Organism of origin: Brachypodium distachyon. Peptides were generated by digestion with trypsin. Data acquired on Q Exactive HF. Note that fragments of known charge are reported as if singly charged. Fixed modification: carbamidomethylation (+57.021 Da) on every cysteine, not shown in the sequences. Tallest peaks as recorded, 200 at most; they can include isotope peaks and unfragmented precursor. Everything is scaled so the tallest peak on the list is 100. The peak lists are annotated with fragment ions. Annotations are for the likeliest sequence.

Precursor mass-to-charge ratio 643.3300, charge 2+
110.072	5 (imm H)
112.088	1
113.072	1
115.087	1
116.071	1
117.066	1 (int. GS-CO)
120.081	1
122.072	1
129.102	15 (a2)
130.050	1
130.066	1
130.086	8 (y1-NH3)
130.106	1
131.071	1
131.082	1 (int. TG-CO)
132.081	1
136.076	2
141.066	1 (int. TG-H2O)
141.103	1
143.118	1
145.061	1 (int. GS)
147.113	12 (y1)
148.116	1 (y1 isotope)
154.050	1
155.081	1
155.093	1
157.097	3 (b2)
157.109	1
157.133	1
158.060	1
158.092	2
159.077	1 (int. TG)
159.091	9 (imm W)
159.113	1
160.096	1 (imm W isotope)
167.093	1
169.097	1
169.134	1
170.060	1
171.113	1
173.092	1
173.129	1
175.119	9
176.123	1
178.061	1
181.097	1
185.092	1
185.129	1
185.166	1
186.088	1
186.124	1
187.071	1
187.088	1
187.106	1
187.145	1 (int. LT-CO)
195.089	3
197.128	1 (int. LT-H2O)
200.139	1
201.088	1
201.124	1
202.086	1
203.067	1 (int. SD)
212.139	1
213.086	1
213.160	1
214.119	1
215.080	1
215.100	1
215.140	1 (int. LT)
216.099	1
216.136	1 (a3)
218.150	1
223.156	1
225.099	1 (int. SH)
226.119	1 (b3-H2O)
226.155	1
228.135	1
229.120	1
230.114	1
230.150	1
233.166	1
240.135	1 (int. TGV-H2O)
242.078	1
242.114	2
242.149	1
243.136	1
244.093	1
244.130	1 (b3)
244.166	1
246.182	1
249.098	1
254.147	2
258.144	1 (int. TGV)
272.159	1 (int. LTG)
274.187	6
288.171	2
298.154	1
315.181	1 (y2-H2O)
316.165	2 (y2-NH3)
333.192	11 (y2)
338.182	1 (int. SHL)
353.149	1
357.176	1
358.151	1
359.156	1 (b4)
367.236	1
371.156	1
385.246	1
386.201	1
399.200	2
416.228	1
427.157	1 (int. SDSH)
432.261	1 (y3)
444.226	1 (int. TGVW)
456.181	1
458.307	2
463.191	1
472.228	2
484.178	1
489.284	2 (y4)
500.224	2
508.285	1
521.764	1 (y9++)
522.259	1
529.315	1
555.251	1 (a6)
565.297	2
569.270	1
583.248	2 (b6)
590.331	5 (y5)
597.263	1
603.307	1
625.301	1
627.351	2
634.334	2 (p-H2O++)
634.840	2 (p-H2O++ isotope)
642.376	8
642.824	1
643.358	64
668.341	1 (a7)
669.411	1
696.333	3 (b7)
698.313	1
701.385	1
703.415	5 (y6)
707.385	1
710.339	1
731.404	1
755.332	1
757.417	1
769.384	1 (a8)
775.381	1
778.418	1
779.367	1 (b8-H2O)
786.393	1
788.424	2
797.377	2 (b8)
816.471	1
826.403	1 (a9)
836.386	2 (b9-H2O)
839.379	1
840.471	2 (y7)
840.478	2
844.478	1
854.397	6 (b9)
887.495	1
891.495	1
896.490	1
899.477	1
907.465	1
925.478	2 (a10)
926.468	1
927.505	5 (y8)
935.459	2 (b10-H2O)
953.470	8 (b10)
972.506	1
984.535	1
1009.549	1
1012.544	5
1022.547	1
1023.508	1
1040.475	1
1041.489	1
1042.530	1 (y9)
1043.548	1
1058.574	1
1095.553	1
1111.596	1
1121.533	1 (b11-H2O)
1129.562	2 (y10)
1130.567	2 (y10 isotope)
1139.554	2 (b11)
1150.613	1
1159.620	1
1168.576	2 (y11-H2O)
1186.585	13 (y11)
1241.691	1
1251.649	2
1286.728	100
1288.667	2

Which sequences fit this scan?
VGSDSHLTGVWK
Confidence: 99%
Other candidates: -

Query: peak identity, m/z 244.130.
The signal at m/z 244.130 corresponds to b3, namely the first 3 residues (VGS), charge 1+.

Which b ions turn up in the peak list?
b2, b3, b4, b6, b7, b8, b9, b10 and b11.